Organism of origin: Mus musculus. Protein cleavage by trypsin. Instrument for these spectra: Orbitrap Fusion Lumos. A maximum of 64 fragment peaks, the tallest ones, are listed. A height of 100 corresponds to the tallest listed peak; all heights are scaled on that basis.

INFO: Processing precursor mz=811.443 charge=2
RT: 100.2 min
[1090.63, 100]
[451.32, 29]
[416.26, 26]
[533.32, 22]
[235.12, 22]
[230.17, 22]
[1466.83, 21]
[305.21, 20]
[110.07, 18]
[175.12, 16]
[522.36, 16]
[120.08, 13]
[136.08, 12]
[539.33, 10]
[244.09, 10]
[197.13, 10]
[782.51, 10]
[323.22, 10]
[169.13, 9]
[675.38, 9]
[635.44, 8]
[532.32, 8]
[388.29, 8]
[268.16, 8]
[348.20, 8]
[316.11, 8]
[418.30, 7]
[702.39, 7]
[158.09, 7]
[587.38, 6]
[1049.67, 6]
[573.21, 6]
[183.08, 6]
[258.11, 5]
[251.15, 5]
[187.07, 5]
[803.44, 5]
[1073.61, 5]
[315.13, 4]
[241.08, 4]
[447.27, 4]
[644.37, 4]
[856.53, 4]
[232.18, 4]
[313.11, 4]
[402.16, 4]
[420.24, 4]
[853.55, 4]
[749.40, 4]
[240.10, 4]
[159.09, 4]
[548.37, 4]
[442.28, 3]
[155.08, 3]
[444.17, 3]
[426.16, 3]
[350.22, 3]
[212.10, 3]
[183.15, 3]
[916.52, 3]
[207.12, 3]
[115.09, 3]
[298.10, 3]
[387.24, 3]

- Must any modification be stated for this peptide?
  Yes, the peptide bears acetylation on the N-terminus and a TMTpro tag on K12.

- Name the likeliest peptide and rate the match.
  [+42.0106]-SADQEPVAFLAK[+304.2071] [firm, 99%]

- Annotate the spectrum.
  451.32 y1 | 522.36 y2 | 635.44 y3 | 782.51 y4 | 853.55 y5 | 1049.67 y7 | 316.11 b3 | 444.17 b4 | 573.21 b5 | 702.39 y10-H2O^2 | 183.08 b2-H2O | 298.10 b3-H2O | 426.16 b4-H2O | 120.08 F immonium | 305.21 whole tag
Further peaks fit a co-eluting peptide: [+304.2071]-LDPHLVLDQLR/2 at m/z 811.98, with 175.12 y1 | 416.26 y3 | 533.32 b2 | 644.37 y5 | 856.53 y7 | 1090.63 y9